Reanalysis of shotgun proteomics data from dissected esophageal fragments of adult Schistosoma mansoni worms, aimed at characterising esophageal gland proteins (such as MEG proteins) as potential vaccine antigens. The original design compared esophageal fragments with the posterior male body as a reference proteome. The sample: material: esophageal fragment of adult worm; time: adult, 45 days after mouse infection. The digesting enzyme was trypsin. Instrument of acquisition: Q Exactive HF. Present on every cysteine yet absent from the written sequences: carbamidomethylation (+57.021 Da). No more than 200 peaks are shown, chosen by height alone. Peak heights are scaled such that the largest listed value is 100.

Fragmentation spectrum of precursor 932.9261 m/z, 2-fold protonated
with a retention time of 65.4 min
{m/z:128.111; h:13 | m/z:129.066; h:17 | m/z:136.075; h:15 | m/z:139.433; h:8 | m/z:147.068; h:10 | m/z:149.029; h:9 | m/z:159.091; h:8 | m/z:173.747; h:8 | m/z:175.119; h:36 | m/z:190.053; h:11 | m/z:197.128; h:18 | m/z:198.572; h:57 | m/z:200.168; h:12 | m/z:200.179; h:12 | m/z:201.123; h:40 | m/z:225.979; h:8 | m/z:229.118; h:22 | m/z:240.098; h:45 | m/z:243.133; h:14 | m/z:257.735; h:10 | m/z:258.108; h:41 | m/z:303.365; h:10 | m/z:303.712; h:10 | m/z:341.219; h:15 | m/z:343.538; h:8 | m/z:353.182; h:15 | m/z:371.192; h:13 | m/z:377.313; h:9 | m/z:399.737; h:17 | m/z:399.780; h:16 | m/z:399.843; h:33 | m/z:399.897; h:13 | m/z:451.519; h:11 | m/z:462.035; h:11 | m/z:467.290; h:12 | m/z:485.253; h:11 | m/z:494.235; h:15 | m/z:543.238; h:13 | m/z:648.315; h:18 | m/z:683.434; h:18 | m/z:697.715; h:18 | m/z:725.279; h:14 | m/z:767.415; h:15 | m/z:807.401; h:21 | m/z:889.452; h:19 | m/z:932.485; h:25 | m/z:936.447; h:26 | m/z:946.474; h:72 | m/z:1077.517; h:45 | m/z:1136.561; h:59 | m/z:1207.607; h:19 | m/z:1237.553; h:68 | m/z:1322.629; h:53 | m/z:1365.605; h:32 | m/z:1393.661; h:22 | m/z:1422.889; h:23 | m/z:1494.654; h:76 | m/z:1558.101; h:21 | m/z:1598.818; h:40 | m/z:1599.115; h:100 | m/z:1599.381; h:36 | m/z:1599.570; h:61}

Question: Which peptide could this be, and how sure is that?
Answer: EQLEQCMGLQYFYR (highly likely)

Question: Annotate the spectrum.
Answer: y1 175.119 | y3 485.253 | y4 648.315 | y6 889.452 | y7 946.474 | y8 1077.517 | y9 1237.553 | y10 1365.605 | y11 1494.654 | b2 258.108 | b3 371.192 | b2-H2O 240.098 | b3-H2O 353.182 | Imm-Y 136.075

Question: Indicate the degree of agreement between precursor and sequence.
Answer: The calculated m/z is 932.9215, so the error is +5.0 ppm.